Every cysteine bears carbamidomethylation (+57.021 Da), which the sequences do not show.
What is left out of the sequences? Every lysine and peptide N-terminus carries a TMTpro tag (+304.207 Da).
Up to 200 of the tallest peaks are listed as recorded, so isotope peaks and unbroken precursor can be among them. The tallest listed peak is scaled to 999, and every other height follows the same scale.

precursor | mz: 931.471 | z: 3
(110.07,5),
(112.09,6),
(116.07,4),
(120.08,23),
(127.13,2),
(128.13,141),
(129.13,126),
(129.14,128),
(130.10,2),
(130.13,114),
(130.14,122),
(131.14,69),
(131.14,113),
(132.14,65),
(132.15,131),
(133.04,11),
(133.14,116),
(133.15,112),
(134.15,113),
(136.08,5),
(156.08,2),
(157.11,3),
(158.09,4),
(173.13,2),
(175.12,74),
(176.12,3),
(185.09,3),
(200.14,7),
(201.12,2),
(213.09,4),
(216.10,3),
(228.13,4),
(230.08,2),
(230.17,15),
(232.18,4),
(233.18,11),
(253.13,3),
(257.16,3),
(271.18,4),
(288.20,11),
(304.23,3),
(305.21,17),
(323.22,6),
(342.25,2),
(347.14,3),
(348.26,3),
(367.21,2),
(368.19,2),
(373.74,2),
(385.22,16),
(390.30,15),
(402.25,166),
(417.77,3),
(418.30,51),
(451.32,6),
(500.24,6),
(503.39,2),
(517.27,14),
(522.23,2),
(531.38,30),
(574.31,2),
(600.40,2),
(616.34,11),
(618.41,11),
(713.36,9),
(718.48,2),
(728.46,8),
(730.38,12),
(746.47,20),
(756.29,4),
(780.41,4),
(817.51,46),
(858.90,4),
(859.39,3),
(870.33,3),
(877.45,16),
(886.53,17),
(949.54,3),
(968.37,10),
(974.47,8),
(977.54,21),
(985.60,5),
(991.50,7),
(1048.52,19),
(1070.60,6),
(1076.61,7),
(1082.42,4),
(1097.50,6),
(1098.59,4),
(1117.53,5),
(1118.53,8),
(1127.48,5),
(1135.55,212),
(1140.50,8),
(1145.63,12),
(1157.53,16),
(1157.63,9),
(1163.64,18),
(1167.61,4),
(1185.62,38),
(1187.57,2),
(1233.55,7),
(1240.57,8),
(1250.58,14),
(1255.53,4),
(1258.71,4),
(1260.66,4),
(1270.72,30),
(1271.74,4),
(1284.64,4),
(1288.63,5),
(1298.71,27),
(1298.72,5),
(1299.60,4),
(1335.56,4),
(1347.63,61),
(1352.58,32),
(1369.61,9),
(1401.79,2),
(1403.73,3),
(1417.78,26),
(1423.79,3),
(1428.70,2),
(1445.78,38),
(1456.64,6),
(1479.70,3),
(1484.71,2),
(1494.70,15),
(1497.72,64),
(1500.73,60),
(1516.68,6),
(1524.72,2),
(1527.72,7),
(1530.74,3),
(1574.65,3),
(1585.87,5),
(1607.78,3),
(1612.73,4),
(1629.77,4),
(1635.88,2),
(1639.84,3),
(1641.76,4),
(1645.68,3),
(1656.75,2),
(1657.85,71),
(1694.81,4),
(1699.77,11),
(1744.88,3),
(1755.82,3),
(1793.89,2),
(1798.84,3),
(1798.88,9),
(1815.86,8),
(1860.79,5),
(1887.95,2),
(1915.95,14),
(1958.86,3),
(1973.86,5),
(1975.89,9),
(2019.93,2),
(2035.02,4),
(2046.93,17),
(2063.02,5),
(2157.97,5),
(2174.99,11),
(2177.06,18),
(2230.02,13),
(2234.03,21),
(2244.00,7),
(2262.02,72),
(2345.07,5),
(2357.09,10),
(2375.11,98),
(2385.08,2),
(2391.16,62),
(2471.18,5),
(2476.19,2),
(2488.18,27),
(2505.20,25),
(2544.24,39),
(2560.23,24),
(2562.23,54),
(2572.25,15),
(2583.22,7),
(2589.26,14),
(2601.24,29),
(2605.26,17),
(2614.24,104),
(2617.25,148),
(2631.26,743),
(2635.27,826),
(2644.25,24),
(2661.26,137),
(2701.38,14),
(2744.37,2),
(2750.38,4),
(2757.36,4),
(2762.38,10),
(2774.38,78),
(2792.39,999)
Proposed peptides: not identified
Observed mass: 2791.391 Da

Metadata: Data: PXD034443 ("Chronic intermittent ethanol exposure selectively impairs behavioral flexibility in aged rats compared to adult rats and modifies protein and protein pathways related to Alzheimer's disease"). The sample was sourced from Rattus norvegicus. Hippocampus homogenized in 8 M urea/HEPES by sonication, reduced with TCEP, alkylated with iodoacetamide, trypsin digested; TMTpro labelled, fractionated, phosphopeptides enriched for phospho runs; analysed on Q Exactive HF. Experimental condition: material: hippocampus; time: aged (70 weeks old at start); tmt mix: ethanol gavage and water gavage rats; fraction: 10. Enzyme: trypsin. The mass spectrometer used for acquisition was Q Exactive HF.